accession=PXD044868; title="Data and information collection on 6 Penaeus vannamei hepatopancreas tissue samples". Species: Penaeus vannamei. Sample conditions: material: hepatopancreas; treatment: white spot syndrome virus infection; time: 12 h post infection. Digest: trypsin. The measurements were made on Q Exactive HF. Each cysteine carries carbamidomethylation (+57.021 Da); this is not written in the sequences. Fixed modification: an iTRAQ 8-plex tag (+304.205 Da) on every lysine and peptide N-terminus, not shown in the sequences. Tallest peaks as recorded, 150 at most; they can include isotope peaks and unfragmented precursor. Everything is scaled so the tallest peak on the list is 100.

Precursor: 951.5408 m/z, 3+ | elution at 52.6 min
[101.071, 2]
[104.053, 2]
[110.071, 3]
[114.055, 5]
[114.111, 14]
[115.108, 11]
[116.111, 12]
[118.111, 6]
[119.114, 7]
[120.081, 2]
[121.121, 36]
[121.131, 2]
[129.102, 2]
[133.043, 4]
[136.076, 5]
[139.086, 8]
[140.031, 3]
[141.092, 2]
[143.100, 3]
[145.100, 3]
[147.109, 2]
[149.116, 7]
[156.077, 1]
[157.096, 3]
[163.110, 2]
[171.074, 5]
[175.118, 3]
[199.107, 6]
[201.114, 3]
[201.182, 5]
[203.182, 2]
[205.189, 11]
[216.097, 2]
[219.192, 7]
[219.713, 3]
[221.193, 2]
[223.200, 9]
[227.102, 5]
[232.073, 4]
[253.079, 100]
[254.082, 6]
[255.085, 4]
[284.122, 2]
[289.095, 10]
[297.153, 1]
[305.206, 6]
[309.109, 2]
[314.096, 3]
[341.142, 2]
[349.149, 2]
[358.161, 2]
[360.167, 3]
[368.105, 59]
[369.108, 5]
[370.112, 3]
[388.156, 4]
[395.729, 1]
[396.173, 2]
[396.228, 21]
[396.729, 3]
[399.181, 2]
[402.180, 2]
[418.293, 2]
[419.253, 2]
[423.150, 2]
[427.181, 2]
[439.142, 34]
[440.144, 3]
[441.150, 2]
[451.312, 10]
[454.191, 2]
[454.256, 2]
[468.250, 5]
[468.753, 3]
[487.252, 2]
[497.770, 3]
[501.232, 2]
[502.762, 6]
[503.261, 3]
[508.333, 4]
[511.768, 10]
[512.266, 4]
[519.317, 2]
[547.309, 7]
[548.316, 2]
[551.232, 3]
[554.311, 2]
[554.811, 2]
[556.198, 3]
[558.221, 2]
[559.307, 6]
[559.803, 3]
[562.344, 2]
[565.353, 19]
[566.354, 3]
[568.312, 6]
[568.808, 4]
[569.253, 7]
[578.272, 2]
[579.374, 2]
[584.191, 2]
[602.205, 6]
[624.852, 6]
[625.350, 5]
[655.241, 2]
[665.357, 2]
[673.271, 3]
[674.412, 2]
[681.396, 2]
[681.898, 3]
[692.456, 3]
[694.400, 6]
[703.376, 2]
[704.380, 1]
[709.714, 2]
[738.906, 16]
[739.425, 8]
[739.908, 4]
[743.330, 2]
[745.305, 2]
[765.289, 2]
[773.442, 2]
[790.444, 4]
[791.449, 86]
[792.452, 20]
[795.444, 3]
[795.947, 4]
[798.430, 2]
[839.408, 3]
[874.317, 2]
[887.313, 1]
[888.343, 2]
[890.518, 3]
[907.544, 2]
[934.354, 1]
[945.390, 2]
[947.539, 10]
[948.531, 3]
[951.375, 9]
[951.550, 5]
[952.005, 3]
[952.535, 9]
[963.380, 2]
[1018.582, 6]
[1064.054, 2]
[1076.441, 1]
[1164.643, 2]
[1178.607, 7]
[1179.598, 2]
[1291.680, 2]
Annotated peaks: 101.071 (imm(Q)) | 110.071 (imm(H)) | 114.111 (reporter ion) | 115.108 (reporter ion) | 116.111 (reporter ion) | 118.111 (reporter ion) | 119.114 (reporter ion) | 121.121 (reporter ion) | 419.253 (b2+) | 451.312 (y1+) | 468.250 (b7++) | 468.753 (b7++ iso1) | 502.762 (b8-H2O++) | 503.261 (b8-H2O++ iso1) | 511.768 (b8++) | 512.266 (b8++ iso1) | 519.317 (a3+) | 547.309 (b3+) | 548.316 (b3+ iso1) | 559.307 (b9-H2O++) | 562.344 (y2-NH3+) | 568.312 (b9++) | 568.808 (b9++ iso1) | 579.374 (y2+) | 624.852 (b10++) | 625.350 (b10++ iso1) | 681.396 (b11++) | 681.898 (b11++ iso1) | 692.456 (y3+) | 738.906 (b12++) | 795.444 (b13++) | 795.947 (b13++ iso1) | 798.430 (b6+) | 890.518 (y5-NH3+) | 907.544 (y5+) | 1018.582 (y6-H2O+) | 1164.643 (y7+)
Proposed peptides:
  GGQPPGHSILLDLVQESQLQK (0.90)
Modified residues: only the fixed ones; Molecular formula: C112[13C]14H210N34[15N]2O38; Theoretical neutral mass: 2851.6017 Da; Bonds covered: 15 of 20; Taxon: Penaeus vannamei; Residues whose order the peaks leave open: G1-G2, P4-G6, Q15-E16, S17-Q18